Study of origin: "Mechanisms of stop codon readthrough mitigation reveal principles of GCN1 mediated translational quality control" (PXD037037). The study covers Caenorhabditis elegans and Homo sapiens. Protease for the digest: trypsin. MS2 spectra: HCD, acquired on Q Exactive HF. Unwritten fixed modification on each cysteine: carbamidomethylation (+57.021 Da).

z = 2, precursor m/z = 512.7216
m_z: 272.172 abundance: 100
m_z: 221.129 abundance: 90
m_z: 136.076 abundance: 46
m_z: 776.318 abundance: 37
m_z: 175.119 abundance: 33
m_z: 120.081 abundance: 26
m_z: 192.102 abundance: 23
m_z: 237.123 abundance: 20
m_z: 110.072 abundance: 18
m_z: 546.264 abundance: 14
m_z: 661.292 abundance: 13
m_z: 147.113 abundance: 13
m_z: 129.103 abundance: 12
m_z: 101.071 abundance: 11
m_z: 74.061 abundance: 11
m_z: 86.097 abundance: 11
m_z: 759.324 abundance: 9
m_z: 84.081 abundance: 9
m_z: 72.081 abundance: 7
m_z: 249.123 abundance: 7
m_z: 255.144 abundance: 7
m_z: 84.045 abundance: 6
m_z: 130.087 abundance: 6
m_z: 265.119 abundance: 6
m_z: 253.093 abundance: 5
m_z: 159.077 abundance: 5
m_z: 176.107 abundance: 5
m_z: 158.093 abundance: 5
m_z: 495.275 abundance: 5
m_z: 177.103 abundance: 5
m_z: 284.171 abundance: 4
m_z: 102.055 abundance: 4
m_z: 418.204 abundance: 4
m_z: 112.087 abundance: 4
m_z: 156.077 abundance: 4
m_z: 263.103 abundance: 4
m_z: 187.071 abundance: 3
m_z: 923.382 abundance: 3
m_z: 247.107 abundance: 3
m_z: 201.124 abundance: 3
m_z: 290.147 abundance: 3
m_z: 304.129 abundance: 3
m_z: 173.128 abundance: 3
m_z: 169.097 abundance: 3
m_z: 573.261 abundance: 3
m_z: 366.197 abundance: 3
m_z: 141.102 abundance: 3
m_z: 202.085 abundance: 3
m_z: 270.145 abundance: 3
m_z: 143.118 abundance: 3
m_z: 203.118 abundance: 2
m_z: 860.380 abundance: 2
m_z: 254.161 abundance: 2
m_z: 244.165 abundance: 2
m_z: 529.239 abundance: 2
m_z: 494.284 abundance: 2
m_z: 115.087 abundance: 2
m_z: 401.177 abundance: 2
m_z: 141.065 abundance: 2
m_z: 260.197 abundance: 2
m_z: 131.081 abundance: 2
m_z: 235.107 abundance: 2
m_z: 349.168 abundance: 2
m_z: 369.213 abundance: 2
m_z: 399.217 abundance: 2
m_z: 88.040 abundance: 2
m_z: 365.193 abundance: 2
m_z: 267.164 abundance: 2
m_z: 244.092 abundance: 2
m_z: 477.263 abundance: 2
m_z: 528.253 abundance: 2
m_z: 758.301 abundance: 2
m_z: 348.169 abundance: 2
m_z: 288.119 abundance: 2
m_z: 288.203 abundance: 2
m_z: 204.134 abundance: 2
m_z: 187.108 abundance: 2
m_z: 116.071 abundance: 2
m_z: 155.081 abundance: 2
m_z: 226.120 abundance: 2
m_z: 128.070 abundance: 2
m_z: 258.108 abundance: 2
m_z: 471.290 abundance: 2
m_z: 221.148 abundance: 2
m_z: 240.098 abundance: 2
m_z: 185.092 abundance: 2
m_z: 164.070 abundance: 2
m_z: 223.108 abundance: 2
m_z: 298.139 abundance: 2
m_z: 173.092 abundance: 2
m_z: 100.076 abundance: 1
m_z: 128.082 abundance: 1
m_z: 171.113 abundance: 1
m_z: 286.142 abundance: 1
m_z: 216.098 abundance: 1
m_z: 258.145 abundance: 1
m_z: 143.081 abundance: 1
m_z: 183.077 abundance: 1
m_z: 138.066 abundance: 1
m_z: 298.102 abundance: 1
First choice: TFDDQQDR
Estimated probability: 0.99
Modifications: none; Matched intensity: 39%; Backbone bonds with an ion: 7 of 7; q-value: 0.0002; Neutral mass: 1023.429 Da; Residues whose order the peaks leave open: none
Interpreted peaks:
221.129: a2
776.318: y6
175.119: y1
120.081: imm. F
546.264: y4
661.292: y5
101.071: imm. Q
74.061: a1
249.123: b2
84.045: imm. Q-NH3
265.119: y4-NH3 2+
158.093: y1-NH3
418.204: y3
112.087: imm. R-NH3
923.382: y7
290.147: y2
529.239: y4-NH3
401.177: y3-NH3
88.040: imm. D
528.253: y4-H2O
758.301: y6-H2O